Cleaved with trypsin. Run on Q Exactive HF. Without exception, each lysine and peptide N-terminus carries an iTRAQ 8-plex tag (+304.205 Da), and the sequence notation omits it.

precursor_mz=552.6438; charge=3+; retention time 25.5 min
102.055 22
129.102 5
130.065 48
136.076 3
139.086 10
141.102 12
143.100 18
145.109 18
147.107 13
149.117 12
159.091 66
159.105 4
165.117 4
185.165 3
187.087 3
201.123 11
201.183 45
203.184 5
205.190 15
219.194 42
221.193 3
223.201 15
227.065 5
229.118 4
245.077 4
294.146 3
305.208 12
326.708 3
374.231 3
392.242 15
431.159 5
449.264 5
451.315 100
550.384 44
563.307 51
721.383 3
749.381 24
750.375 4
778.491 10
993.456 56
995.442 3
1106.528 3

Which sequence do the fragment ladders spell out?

The precursor, m/z 552.6438 with charge state 3+, has neutral mass 1654.910 Da.

Series: y; read from: C-terminus; start: water plus a proton (19.018):
y1 451.315: +432.297 = K(+304.21)
y2 550.384: +99.069 = V
y4 778.491: +228.107 = a gap (could be D + L/I, or E + V, or M + P, in either order)
Last y ion to MH+: 877.43 = an open gap

b series, read from the N-terminus, beginning at a proton (1.007):
b1 392.242: +391.235 = S with the terminal +304.21
b2 449.264: +57.022 = G
b3 563.307: +114.043 = N
b4 749.381: +186.074 = W
b6 993.456: +244.075 = a gap (could be D + E, or M(+15.99) + P, in either order)
b7 1106.528: +113.072 = L/I
The whole peptide (MH+ - H2O) lies 531.38 above the last b ion, matching a gap (could be K(+304.21) + V, in either order)

Joining the ladders at b 749.381 and y 778.491: 129.05 = E
Joining the ladders at b 993.456 and y 778.491: 115.02 = D

The assignment is SGNWEDLVK, and calculation gives its mass as 1654.914 Da. Note that the steps do not separate L from I.

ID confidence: 0.99
Fragment assignments: 451.32 -> y1; 159.09 -> imm. W; 993.46 -> b6; 563.31 -> b3; 550.38 -> y2; 749.38 -> b4; 102.06 -> imm. E; 392.24 -> b1; 305.21 -> cleaved tag; 201.12 -> int DL-CO; 778.49 -> y4; 449.26 -> b2; 227.07 -> int ED-H2O; 245.08 -> int ED; 229.12 -> int DL; 721.38 -> a4; 1106.53 -> b7